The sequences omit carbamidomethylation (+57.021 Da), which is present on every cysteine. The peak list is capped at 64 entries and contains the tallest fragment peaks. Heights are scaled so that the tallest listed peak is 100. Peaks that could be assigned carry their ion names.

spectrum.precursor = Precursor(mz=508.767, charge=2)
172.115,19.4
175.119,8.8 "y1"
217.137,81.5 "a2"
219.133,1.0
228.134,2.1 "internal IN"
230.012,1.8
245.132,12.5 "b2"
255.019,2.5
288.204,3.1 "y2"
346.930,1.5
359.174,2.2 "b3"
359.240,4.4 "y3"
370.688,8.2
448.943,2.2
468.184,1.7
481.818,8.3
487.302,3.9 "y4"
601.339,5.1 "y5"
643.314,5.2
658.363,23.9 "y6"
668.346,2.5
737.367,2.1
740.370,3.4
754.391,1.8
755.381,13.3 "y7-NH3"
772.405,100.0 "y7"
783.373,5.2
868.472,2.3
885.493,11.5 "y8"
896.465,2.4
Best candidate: MINGNQAIR 99%
Mods: none; Matched intensity: 79%; Bonds covered: 8 of 8; Protein: Bcl-2-like protein 15 (BCL2L15, Q5TBC7); Precursor neutral mass: 1015.519 Da

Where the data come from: This one is from Homo sapiens. Spectra were acquired by HCD fragmentation.